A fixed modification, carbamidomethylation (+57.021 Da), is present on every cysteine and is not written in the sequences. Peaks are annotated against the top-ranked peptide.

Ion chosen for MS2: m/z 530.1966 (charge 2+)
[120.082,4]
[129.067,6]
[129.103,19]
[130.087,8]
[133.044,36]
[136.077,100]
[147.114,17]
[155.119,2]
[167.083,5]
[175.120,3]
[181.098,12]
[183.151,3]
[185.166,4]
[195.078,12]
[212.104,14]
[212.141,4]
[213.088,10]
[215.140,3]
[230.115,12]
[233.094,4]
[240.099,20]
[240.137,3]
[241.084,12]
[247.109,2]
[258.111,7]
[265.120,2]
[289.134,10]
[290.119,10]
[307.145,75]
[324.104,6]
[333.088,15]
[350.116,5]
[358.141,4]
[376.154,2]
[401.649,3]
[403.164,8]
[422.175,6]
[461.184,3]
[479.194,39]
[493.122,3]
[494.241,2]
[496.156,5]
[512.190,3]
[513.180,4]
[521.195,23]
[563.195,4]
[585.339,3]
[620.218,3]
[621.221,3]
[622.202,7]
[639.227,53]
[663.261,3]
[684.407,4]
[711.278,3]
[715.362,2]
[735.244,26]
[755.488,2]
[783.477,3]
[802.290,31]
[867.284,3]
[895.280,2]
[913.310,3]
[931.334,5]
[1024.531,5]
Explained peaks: {"147.114": "y1 +K", "307.145": "y2 +C", "422.175": "y3 +D", "479.194": "y4 +G", "240.099": "y4^2", "639.227": "y5 +C", "802.290": "y6 +Y", "401.649": "y6^2", "931.334": "y7 +E", "258.111": "b2 +QE", "129.103": "y1-18", "130.087": "y1-17", "289.134": "y2-18", "290.119": "y2-17", "461.184": "y4-18", "621.221": "y5-18", "622.202": "y5-17", "241.084": "b2-17", "403.164": "b3-18", "563.195": "b4-18", "620.218": "b5-18", "735.244": "b6-18", "895.280": "b7-18", "230.115": "a2", "521.195": "p-18^2", "324.104": "int. YC", "333.088": "int. CGD", "493.122": "int. CGDC", "496.156": "int. YCGD", "133.044": "Imm-C(cam)", "136.077": "Imm-Y"}
Best match: QEYCGDCK
Probability correct: 99%
Competing matches: nothing close
PTMs: only the fixed ones | Formula: C41H62N12O17S2 | Calculated monoisotopic mass: 1058.3797 Da | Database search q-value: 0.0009 | Observed mass: 1058.379 Da | Order taken from the database: none

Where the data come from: The digesting enzyme was trypsin. Instrument = Orbitrap Exploris 480; fragmentation = HCD.